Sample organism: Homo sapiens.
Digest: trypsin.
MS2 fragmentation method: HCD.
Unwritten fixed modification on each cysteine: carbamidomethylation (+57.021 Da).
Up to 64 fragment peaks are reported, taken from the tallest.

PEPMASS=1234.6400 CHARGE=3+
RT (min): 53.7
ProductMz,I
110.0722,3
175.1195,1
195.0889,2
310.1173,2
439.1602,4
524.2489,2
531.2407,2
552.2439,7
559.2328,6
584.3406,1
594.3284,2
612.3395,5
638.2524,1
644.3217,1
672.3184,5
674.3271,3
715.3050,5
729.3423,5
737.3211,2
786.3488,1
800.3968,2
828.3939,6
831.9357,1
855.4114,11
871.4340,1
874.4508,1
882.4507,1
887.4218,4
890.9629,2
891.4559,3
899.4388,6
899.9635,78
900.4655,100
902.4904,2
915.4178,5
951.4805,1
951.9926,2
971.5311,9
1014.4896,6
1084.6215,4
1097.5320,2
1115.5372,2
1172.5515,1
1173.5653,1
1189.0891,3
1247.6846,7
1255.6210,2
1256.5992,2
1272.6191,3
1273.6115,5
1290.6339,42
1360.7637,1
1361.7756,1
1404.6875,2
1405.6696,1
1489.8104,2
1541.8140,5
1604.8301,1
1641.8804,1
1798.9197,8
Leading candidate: QFYHLGWVTGTGGGISLKHGDEIYIAPSGVQKER selected as M+1 (60%) / Q[+0.9840]FYHLGWVTGTGGGISLKHGDEIYIAPSGVQKER (25%)
A deamidated peptide is hard to tell from a heavier isotope of the unmodified one.
Organism: Homo sapiens
Observed mass: 3700.898 Da (M+1 peak)
Matched peaks for the leading candidate: immonium H (110.0722) | y1 (175.1195) | internal HG (195.0889) | internal HGD (310.1173) | internal HGDE (439.1602) | b4-NH3 (559.2328) | b5-NH3 (672.3184) | b12^2 (674.3271) | b6-NH3 (729.3423) | y16-H2O^2 (890.9629) | y16-NH3^2 (891.4559) | y16^2 (899.9635) | y16^2 13C (900.4655) | b7-NH3 (915.4178) | b18^2 (951.9926) | y9 (971.5311) | b8-NH3 (1014.4896) | y10 (1084.6215) | b9-NH3 (1115.5372) | b10-NH3 (1172.5515) | y11 (1247.6846) | b11-H2O (1272.6191) | b11-NH3 (1273.6115) | b11 (1290.6339) | y12 (1360.7637) | y12 13C (1361.7756) | b13 (1404.6875) | y13 (1489.8104) | y14 (1604.8301) | y16 (1798.9197)